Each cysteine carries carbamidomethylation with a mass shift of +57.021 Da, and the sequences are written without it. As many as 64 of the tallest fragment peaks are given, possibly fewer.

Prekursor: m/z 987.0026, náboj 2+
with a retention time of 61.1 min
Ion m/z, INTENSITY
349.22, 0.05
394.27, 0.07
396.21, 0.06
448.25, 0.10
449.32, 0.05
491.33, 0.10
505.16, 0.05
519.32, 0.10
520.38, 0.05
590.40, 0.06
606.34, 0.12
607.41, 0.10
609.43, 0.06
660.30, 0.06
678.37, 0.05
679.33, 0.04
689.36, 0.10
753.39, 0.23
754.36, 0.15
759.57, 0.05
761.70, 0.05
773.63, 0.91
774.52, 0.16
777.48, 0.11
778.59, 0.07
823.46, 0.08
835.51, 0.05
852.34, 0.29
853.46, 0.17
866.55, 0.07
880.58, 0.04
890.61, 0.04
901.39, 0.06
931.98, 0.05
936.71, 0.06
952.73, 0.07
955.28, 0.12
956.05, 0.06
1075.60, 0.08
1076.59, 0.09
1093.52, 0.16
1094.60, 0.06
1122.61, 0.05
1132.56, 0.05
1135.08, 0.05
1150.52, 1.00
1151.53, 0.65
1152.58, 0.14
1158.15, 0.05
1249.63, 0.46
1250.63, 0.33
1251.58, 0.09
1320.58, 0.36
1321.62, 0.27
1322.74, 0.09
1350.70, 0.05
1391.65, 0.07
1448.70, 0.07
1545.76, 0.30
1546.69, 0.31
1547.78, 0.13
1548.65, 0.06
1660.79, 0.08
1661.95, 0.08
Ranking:
- GLAAS[Formyl]PGAAVGQIVFDADSAK (confidence 0.80)
- [Formyl]-GLAASPGAAVGQIVFDADSAK (confidence 0.10)
The doubt is over which residue is modified.
Protein: pyruvate, phosphate dikinase (TCDM_00696, V5BBD4); Species: Trypanosoma cruzi; Neutral mass: 1971.991 Da
Peak assignments, assuming the first:
491.33,y5
606.34,y6
753.39,y7
754.36,y7 isotope
773.63,y16^2
823.46,b10
852.34,y8
853.46,y8 isotope
866.55,y18^2
880.58,b11
1075.60,y10-H2O
1076.59,y10-NH3
1093.52,y10
1094.60,y10 isotope
1132.56,y11-H2O
1150.52,y11
1151.53,y11 isotope
1249.63,y12
1250.63,y12 isotope
1320.58,y13
1321.62,y13 isotope
1350.70,b15-NH3
1391.65,y14
1448.70,y15
1545.76,y16
1546.69,y16 isotope
1660.79,y17
1661.95,y17 isotope

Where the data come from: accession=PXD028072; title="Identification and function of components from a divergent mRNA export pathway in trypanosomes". The sample derives from Trypanosoma cruzi Dm28c. Sample details: strain: Dm28c; treatment: pull-down bait TcSub2. Proteolysis was carried out with trypsin. Measurements were performed with LTQ Orbitrap XL ETD as the instrument. Fragment m/z values are accurate only to about 0.5.